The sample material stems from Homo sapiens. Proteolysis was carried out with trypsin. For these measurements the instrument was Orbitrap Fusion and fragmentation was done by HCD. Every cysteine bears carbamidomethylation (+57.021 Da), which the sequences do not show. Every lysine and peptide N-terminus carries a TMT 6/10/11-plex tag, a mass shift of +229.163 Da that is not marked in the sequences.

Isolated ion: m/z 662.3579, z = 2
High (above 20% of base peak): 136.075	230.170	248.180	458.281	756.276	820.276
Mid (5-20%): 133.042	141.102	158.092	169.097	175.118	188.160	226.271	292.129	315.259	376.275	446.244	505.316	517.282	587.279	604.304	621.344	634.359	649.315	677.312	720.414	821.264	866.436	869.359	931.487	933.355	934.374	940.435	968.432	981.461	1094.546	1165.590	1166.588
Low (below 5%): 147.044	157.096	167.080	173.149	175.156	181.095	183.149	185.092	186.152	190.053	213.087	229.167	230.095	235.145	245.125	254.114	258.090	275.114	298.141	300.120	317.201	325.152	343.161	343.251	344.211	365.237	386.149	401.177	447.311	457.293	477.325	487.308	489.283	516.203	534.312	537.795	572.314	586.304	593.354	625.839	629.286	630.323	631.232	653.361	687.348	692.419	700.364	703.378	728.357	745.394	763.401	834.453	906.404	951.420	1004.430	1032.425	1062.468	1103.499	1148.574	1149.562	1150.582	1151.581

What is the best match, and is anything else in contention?
LDYVPSSASR
Confidence: 99%

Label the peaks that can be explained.
Y immonium 136.075
intact tag 230.170
b2 458.281
y8 866.436
b3 621.344
b4 720.414
y1 175.118
y6 604.304
y6-17 587.279
y9 981.461
y1-17 158.092
a1 315.259
y2-17 245.125
b1 343.251
a3 593.354
p-18^2 653.361
a4 692.419
y7 703.378
int(PSSA) 343.161

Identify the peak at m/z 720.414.
m/z 720.414 represents b4, namely the first 4 residues (LDYV), charge 1+.